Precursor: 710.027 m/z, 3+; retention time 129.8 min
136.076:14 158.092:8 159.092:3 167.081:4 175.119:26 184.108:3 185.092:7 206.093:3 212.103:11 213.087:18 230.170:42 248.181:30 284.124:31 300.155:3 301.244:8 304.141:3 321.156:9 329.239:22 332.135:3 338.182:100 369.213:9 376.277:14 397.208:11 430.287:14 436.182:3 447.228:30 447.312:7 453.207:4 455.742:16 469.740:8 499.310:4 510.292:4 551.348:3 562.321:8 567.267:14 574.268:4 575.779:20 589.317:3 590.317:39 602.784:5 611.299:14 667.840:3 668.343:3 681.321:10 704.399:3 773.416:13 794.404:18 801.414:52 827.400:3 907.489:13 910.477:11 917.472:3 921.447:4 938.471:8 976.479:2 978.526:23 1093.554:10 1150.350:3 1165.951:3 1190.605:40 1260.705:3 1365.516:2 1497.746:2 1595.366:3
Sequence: (+229.16)-VTC(+57.02)PNHPDAILVEDYR (99%)
Molecular formula: C90[13C]4H147N24[15N]O29S | Calculated monoisotopic mass: 2127.0622 Da | Explained intensity: 80% | Bond coverage: 13 of 15 | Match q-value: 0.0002 | Protein: Transcription initiation factor IIB (GTF2B, Q00403) | Species: Homo sapiens | Residues the ladder does not order: P4-N5, V12-E13
Peaks accounted for:
338.182: y_2
801.414: b_5
230.170: whole tag
1190.605: y_10
590.317: b_3
284.124: internal PDA
175.119: y_1
978.526: y_8
329.239: b_1
575.779: b_8^2
794.404: y_6
213.087: internal PD
430.287: b_2
611.299: b_9^2
136.076: immonium Y
567.267: b_8-NH3^2
773.416: a_5
907.489: y_7
397.208: internal PDAI
910.477: a_6
212.103: internal PN
1093.554: y_9
681.321: y_5
321.156: y_2-NH3
469.740: b_6^2
562.321: a_3
301.244: a_1
938.471: b_6
158.092: y_1-NH3
185.092: internal PD-CO
602.784: b_9-NH3^2
921.447: b_6-NH3
510.292: internal PDAIL
453.207: y_3
667.840: b_10^2
668.343: b_10^2 13C
436.182: y_3-NH3
184.108: internal PN-CO
300.155: internal DAI

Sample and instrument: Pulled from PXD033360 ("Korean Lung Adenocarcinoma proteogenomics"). The sample material stems from Homo sapiens. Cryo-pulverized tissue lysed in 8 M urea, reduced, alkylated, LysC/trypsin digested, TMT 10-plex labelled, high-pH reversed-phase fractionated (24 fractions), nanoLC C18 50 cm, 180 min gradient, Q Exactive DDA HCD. Experimental condition: material: lung tissue; clinical group: never-smoker lung adenocarcinoma without EGFR or ALK alteration; extract: tryptic peptides, high-pH reversed-phase fraction, global proteome; fraction: 24. The peptides result from digestion with trypsin. Run on Q Exactive, fragmented with HCD.